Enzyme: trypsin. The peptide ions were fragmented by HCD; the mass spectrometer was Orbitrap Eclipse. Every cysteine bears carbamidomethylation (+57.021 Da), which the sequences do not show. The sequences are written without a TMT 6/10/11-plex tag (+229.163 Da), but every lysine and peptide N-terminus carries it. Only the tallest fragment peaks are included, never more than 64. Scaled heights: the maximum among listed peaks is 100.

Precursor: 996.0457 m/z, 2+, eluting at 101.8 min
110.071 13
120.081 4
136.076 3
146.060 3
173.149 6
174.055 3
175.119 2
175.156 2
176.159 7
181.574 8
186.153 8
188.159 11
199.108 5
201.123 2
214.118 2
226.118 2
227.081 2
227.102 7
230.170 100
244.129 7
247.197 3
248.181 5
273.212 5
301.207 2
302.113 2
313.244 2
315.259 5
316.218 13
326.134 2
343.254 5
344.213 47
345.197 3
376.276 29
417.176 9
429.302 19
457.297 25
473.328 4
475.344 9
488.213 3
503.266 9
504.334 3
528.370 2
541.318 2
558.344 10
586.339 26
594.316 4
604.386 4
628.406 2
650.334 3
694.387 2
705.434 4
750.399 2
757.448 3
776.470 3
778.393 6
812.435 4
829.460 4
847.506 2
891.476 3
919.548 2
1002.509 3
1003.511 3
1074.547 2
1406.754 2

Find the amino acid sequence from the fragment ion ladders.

Taking the precursor at m/z 996.0457 with its charge of 2+, we get a neutral mass of 1990.077 Da.

y ladder, read from the C-terminal end, beginning with water plus a proton (19.018):
y1 376.276: +357.258 = K(+229.16)
y2 475.344: +99.068 = V
y3 604.386: +129.042 = E
y4 705.434: +101.048 = T
y5 776.470: +71.036 = A
y6 847.506: +71.036 = A
What is left from the last y ion to MH+: 1143.58 = residues left unassigned

b ladder, starting at 1.007 for a proton, read from the N-terminus:
b1 344.213: +343.206 = N with the terminal +229.16
b2 457.297: +113.084 = L/I
b3 586.339: +129.042 = E
b5 812.435: +226.096 = perhaps E + P (order unknown)
b6 1002.509: +190.074 = W(+3.99)

Given the precursor mass, the b ion at 1002.509 and the y ion at 847.506 break bonds that are 142.08 apart: possibly A + A

That gives NLE<gap 226.096>W[Trp->Kynurenin]<gap 142.08>AATEVK; these steps do not settle the rest. I and L are not distinguished.

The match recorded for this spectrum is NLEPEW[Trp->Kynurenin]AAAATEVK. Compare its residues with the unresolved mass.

- PE: calculated 226.095, observed 226.096
- AA: calculated 142.074, observed 142.08
Calculated mass 1990.078 Da; observed 1990.077 Da.

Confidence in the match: 0.90
Interpreted peaks:
y(1): 376.276
y(2): 475.344
y(3): 604.386
y(4): 705.434
y(5): 776.470
y(6): 847.506
b(1): 344.213
b(2): 457.297
b(3): 586.339
b(5): 812.435
b(6): 1002.509
a(1): 316.218
a(2): 429.302
a(3): 558.344
int(EP-28): 199.108
int(AAA): 214.118
int(AAT-18): 226.118
int(EP): 227.102
int(AAT): 244.129
int(PEW[Trp->Kynurenin]): 417.176
int(PEW[Trp->Kynurenin]A): 488.213
whole tag: 230.170
b(6) 13C: 1003.511